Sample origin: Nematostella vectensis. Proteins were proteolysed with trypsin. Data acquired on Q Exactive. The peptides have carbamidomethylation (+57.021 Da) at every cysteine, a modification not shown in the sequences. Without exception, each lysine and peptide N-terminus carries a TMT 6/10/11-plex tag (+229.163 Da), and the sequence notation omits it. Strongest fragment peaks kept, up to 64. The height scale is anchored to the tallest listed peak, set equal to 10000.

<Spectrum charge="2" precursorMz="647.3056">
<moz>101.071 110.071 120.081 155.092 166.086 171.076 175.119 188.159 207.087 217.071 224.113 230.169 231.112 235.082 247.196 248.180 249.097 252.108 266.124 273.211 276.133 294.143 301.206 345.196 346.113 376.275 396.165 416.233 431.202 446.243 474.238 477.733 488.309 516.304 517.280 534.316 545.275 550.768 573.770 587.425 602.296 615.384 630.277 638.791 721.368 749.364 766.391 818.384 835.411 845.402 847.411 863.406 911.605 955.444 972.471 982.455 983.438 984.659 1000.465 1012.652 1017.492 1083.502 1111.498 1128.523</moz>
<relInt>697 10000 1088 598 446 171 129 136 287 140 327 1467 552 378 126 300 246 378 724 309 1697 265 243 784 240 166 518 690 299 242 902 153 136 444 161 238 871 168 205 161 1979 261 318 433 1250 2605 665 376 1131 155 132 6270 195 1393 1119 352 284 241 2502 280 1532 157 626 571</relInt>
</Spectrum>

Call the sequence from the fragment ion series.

Charge 2+ and m/z 647.3056 put the neutral mass of the precursor at 1292.597 Da.

y ladder from the C-terminus, baseline water + proton = 19.018:
y1 166.086: +147.068 = F
y2 294.143: +128.057 = Q
y3 431.202: +137.059 = H
Difference between MH+ and the last y ion: 862.40 = an unassigned stretch

b series, read from the N-terminus, beginning at a proton (1.007):
b1 345.196: +344.189 = D with the terminal +229.16
b2 474.238: +129.042 = E
b3 545.275: +71.037 = A
b4 602.296: +57.021 = G
b5 749.364: +147.068 = F
b6 863.406: +114.042 = N
b7 1000.465: +137.059 = H
b8 1128.523: +128.058 = Q
Remainder from the last b ion to MH+ minus water: 147.07 = F

Spectrum assigned to DEAGFNHQF (calc. 1292.599 Da).

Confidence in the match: 99%
Labelled peaks:
mz,ion
110.071,imm. H
863.406,b6
749.364,b5
1000.465,b7
602.296,b4
276.133,y2-H2O
230.169,intact tag
721.368,a5
835.411,a6
972.471,a7
120.081,imm. F
474.238,b2
545.275,b3
345.196,b1
266.124,int HQ
101.071,imm. Q
1111.498,b8-NH3
1128.523,b8
166.086,y1
638.791,parent-NH3²⁺
252.108,int NH
982.455,b7-H2O
224.113,int NH-CO
431.202,y3
983.438,b7-NH3
294.143,y2
446.243,a2
517.280,a3
845.402,b6-H2O